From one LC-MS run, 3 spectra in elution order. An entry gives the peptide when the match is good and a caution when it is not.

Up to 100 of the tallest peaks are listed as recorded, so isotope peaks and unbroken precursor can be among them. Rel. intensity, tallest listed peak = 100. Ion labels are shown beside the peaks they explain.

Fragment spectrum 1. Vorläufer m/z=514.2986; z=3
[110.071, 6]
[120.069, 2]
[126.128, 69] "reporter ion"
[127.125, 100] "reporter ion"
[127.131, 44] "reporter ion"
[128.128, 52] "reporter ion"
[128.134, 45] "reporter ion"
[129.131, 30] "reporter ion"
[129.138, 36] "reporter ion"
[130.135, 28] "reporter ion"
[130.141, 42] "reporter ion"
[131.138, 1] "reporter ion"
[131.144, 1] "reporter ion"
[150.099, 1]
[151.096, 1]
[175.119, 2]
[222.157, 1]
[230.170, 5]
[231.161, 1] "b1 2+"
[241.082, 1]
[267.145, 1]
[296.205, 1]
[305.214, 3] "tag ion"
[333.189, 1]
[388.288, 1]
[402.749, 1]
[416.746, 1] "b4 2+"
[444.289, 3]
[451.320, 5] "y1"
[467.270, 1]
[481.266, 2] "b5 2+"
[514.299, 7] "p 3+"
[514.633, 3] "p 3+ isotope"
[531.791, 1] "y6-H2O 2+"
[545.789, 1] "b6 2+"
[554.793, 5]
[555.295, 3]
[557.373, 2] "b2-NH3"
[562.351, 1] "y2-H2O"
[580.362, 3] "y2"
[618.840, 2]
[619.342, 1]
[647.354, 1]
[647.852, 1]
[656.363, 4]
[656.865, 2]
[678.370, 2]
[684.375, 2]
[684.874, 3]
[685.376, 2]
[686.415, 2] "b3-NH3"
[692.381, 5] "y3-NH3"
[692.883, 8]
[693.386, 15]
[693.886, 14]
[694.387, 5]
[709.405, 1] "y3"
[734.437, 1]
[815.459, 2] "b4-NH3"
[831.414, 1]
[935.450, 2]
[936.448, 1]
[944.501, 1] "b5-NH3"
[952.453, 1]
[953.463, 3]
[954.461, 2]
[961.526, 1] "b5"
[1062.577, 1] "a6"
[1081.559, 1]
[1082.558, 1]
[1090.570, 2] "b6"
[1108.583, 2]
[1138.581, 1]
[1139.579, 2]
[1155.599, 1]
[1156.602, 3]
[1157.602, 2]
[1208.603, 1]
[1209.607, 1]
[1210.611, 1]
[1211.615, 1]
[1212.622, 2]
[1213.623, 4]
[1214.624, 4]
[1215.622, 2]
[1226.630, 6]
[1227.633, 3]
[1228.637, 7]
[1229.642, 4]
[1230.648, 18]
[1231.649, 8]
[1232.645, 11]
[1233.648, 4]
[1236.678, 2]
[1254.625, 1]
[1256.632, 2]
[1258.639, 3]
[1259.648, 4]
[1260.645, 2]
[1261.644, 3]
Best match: (+304.21)-RLEEEEK(+304.21) (0.60); else (+304.21)-RIEEEEK(+304.21) (0.40)
Leucine and isoleucine cannot be told apart here.

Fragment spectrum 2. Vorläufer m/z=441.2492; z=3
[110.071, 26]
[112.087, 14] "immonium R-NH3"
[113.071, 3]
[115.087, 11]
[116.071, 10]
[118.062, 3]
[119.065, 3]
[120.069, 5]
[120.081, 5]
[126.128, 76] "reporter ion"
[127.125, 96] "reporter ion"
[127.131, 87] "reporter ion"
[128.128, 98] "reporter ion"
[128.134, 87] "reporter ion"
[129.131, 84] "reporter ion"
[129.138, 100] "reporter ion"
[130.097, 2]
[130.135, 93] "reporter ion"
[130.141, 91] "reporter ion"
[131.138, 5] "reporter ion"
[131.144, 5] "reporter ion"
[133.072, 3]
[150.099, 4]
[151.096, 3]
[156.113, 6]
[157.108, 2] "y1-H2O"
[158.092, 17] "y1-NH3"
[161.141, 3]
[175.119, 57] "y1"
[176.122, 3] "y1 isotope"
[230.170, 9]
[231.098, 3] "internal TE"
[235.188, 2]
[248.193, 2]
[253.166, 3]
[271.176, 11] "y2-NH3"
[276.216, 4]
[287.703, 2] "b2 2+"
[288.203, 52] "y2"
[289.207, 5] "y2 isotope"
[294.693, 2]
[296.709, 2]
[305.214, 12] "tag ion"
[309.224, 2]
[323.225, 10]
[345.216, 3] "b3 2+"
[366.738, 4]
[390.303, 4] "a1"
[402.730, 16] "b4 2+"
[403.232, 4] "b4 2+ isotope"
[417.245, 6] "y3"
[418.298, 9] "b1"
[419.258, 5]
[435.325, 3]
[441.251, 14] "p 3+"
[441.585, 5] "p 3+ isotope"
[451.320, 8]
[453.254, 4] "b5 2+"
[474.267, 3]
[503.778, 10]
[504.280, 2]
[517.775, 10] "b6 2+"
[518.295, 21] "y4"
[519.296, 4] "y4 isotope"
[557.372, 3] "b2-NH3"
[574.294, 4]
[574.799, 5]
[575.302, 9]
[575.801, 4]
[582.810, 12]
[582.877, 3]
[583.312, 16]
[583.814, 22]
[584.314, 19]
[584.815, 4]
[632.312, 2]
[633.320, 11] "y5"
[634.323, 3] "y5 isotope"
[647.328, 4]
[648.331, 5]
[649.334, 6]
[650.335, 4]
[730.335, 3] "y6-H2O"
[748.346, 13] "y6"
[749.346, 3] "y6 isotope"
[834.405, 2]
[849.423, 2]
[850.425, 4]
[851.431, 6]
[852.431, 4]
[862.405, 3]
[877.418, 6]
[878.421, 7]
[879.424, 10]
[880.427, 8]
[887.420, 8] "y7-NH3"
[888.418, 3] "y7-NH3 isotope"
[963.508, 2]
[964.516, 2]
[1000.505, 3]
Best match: (+304.21)-LRDDTELR (0.99)
Bond coverage: 7 of 7 | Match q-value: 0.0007

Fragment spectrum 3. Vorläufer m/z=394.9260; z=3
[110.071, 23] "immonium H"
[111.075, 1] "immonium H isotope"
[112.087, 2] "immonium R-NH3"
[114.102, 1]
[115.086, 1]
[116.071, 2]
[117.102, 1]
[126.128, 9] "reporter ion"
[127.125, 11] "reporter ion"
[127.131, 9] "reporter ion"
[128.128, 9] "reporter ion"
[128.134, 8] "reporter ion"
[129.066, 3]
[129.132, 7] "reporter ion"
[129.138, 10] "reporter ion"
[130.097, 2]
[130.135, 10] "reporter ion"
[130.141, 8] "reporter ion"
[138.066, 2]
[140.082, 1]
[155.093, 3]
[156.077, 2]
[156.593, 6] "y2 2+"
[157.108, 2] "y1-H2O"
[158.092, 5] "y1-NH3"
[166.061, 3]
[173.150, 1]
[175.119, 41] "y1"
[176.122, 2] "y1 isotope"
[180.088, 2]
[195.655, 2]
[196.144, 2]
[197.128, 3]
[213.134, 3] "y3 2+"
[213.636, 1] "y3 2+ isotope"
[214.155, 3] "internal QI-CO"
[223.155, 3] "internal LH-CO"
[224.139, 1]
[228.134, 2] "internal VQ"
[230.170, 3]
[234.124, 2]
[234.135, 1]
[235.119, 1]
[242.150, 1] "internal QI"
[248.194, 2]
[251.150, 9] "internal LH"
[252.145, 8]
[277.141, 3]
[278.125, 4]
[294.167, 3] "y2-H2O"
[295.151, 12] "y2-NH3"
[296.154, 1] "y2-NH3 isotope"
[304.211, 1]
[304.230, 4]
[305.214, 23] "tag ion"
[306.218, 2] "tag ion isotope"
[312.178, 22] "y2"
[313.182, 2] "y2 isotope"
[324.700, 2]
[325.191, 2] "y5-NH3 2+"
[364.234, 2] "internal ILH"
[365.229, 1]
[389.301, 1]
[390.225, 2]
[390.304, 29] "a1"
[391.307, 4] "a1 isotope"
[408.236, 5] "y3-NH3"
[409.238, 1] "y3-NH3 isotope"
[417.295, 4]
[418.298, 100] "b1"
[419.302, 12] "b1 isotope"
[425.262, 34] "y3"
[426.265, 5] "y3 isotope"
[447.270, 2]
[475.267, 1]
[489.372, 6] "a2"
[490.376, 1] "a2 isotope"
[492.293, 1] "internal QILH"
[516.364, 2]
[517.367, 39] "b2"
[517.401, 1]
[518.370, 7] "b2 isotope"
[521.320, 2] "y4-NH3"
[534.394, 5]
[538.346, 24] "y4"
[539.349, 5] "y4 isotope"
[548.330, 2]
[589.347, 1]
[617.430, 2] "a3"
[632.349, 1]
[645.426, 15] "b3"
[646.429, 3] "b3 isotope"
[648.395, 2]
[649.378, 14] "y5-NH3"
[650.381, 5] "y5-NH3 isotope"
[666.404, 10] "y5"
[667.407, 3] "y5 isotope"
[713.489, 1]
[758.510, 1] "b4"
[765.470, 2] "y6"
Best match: (+304.21)-LVQILHR (0.99)
Bond coverage: 6 of 6 | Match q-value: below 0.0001

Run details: The sample is from Homo sapiens. The proteins underwent trypsin digestion. The spectra come from Orbitrap Exploris 480, and fragmentation was by HCD.